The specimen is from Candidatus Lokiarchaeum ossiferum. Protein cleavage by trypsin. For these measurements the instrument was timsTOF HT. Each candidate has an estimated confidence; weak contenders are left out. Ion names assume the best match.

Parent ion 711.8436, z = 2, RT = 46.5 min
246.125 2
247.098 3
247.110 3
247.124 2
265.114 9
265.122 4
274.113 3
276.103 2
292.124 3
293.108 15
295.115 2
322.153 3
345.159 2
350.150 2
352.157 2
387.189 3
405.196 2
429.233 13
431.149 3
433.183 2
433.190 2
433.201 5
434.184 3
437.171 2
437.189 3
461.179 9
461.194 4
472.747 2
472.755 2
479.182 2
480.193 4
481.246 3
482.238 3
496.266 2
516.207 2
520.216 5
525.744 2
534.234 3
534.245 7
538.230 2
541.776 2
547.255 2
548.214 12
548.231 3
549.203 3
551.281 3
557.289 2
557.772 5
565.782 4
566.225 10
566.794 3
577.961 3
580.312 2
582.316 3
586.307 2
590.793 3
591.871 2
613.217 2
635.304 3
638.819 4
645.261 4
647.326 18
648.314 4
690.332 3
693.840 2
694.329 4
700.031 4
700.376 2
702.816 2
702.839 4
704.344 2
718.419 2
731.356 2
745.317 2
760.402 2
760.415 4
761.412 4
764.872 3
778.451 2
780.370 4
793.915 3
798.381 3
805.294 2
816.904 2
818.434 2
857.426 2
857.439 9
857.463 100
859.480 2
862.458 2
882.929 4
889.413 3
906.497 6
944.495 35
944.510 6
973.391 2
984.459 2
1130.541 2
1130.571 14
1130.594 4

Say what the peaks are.
405.196 y3; 534.245 y4; 647.326 y5; 760.415 y6; 857.463 y7; 429.233 y7^2; 944.495 y8; 472.747 y8^2; 1130.571 y9; 565.782 y9^2; 293.108 b2; 566.225 b4; 387.189 y3-H2O; 638.819 y10-NH3^2; 461.179 b3-H2O; 548.214 b4-H2O; 645.261 b5-H2O; 265.122 a2; 538.230 a4; 702.839 precursor-H2O^2; 322.153 internal YW-CO; 350.150 internal YW; 534.234 internal YWSP; 582.316 internal PILEE

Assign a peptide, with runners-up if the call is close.
EYWSPILEEEK
P(correct): 0.99

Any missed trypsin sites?
None present.

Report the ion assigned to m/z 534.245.
The ion observed at m/z 534.245 is y4. It represents the last 4 residues (EEEK), charge 1+.

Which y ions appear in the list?
y3, y4, y5, y6, y7, y8 and y9.